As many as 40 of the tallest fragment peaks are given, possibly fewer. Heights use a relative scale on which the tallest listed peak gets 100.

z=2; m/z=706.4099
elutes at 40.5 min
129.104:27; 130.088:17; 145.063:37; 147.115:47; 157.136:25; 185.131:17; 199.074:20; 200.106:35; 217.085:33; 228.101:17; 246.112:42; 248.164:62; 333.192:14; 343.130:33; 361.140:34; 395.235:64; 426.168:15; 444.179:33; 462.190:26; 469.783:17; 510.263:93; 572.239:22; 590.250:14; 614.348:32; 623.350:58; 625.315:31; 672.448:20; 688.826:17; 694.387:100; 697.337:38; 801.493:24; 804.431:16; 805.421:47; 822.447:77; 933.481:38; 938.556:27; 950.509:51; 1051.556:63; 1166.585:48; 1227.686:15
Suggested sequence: ALSTTHEILIASR
Chance of being right: 90%
Next best: none found
Modifications: none; Molecular formula: C61H106N18O20; Precursor error: +15.7 ppm; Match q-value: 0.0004; Residues the ladder does not order: A1-L2, S3-T5, A11-R13
Peaks accounted for: 333.192 y3 | 672.448 y6 | 801.493 y7 | 938.556 y8 | 469.783 y8^2 | 1227.686 y11 | 614.348 y11^2 | 185.131 b2 | 157.136 a2

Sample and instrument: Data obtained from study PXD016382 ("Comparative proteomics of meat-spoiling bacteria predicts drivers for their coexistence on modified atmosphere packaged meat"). Sample conditions: material: bacterial cells; medium: meat simulation medium; time: exponential growth phase. Protein digestion was performed with trypsin. Instrument = Q Exactive HF-X; fragmentation = HCD.